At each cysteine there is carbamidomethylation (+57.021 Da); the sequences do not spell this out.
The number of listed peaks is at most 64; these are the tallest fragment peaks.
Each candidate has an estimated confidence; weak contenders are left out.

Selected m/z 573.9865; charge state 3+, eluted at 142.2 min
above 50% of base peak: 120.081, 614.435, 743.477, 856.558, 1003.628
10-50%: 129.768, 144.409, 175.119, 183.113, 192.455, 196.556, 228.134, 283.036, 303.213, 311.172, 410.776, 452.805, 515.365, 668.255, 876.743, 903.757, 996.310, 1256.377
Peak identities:
175.119  y1 +R
303.213  y2 +K
515.365  y4 +VL
614.435  y5 +V
743.477  y6 +E
856.558  y7 +L
1003.628  y8 +F
228.134  b2 +LN
311.172  b3-H2O
120.081  F immonium
Top candidate: LNTAADMFLEVVLKR, 99%
Modified residues: none
Chemical formula: C77H130N20O22S
Calculated mass: 1718.9389 Da
Share of listed intensity explained: 58%
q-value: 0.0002
Protein match: malate synthase (ugl, A0A671VCU3)
Residues: 536-550
Stretches of unproven order: L1-N2, T3-M7, V12-L13

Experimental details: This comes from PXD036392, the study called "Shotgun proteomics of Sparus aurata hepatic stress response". In terms of species, the sample is from Sparus aurata. Enzymatic digestion was performed using trypsin. MS instrument: Q Exactive.